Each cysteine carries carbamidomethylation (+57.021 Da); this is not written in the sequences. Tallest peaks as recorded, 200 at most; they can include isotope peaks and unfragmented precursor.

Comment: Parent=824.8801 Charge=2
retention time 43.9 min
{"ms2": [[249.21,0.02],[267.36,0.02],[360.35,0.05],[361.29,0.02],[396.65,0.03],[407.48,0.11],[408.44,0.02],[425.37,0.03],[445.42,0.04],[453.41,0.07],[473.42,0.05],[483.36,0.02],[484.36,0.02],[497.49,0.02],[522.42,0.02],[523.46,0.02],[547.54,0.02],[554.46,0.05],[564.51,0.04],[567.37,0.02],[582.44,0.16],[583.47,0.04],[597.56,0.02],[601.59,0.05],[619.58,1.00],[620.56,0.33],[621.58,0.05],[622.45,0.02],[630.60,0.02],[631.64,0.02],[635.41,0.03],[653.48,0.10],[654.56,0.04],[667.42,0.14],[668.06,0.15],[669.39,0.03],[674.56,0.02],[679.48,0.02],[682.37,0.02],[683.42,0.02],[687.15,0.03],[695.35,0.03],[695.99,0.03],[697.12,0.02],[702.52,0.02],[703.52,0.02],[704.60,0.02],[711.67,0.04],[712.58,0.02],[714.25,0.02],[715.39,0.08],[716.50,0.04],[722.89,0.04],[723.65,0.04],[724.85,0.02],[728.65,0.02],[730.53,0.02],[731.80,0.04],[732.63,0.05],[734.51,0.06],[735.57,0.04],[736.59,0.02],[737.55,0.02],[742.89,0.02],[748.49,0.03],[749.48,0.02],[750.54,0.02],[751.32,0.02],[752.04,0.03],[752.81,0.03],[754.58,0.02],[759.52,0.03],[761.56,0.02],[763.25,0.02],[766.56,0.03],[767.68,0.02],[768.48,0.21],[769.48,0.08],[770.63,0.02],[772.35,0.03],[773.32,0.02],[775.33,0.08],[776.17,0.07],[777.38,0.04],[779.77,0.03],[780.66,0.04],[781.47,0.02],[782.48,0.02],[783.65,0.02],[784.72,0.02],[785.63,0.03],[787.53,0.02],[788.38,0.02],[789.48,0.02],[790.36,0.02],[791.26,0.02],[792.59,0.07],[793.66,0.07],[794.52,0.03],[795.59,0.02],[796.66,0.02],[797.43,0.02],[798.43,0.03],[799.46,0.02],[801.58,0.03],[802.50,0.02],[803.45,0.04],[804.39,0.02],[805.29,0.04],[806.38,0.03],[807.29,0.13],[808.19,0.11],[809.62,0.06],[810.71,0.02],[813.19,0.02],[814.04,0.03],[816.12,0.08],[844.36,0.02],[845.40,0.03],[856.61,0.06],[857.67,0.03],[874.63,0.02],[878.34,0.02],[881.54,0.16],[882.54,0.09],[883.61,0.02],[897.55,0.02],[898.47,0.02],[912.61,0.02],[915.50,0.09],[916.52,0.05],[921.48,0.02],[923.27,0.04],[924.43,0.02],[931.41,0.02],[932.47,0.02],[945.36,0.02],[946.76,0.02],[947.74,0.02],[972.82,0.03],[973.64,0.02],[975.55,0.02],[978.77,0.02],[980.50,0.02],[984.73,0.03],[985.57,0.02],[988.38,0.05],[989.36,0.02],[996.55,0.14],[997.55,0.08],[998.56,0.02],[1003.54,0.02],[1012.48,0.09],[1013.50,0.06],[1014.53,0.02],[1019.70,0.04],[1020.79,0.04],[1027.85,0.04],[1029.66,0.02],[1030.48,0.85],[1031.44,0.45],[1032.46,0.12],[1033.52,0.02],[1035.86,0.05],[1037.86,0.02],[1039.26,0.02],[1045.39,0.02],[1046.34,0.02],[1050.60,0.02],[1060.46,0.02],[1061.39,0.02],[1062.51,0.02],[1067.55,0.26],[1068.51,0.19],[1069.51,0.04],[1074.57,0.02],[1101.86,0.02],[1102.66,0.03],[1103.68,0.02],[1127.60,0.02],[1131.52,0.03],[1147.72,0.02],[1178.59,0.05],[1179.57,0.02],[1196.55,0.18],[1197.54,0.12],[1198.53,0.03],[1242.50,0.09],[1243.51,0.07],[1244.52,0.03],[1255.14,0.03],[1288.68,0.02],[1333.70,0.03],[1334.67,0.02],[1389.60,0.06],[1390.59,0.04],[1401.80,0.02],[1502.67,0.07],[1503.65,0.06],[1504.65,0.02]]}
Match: VSEHEADFDPDFLK (0.99)
Mods: none
Mass error: +2.4 ppm
Explained intensity: 54%
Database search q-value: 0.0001
Source protein: Uncharacterized protein (CHLRE_12g512550v5, A0A2K3D2I0)
Precursor neutral mass: 1647.746 Da
Residues the ladder does not order: V1-E3, P10-D11
Marked peaks:
| m/z | ion |
|---|---|
| 619.58 | y_5 |
| 1030.48 | b_9 |
| 1031.44 | b_9 isotope |
| 620.56 | y_5 isotope |
| 1067.55 | y_9 |
| 768.48 | b_7 |
| 1068.51 | y_9 isotope |
| 1196.55 | y_10 |
| 881.54 | y_7 |
| 582.44 | b_5 |
| 996.55 | y_8 |
| 667.42 | y_11^2+ |
| 1197.54 | y_10 isotope |
| 407.48 | y_3 |
| 653.48 | b_6 |
| 915.50 | b_8 |
| 1242.50 | b_11 |
| 1012.48 | b_9-H2O |
| 882.54 | y_7 isotope |
| 997.55 | y_8 isotope |
| 816.12 | precursor-H2O^2+ |
| 769.48 | b_7 isotope |
| 1502.67 | b_13 |
| 453.41 | b_4 |
| 1243.51 | b_11 isotope |
| 734.51 | y_6 |
| 1503.65 | b_13 isotope |
| 1013.50 | b_9-H2O isotope |
| 1389.60 | b_12 |
| 916.52 | b_8 isotope |
| 1390.59 | b_12 isotope |
| 583.47 | b_5 isotope |
| 654.56 | b_6 isotope |
| 425.37 | a_4 |
| 1333.70 | y_11 |
| 635.41 | b_6-H2O |
| 408.44 | y_3 isotope |
| 1334.67 | y_11 isotope |

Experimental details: Sample origin: Chlamydomonas reinhardtii. The sample: run type: fraction series; material: whole cells; fraction: 50. The peptides come from proteins digested with trypsin. Note that fragmentation was by CID. Fragment tolerance: 0.5 m/z.